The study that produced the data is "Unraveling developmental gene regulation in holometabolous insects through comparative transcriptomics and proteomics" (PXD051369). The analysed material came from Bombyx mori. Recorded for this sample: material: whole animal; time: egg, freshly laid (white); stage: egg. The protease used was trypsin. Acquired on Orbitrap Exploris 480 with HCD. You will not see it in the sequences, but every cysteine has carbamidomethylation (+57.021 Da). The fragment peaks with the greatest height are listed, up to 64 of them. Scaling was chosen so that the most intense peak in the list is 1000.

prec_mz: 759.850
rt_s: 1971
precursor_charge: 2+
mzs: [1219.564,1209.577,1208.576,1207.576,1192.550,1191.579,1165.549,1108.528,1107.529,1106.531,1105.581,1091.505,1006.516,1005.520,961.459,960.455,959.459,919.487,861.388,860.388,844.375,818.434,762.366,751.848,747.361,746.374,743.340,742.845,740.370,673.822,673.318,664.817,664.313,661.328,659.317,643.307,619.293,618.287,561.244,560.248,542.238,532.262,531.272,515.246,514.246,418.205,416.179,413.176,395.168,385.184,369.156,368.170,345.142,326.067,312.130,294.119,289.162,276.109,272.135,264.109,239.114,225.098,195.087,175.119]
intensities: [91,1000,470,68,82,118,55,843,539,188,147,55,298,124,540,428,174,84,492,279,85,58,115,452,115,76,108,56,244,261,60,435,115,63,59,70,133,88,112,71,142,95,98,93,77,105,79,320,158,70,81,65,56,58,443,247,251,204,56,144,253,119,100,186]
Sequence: SSHTFVNQAEENR
P(correct): 0.99
Modifications: none; Theoretical neutral mass: 1517.6859 Da; Matched intensity: 24%; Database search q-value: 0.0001; Observed mass: 1517.685 Da
Labelled peaks: y(1) (175.119), y(2) (289.162), y(3) (418.205), y(5) (618.287), y(7) (860.388), y(8) (959.459), y(9) (1106.531), y(10) (1207.576), b(3) (312.130), b(4) (413.176), b(5) (560.248), b(6) (659.317), y(2)-NH3 (272.135), y(11)-NH3^2 (664.313), b(3)-H2O (294.119), b(4)-H2O (395.168), b(5)-H2O (542.238), a(4) (385.184)
Likely interfering peptide: AGESAVSTASKPQMR (2+, m/z 760.38): b(4) (345.142), b(5) (416.179), b(6) (515.246), y(4) (531.272), y(9) (1005.520)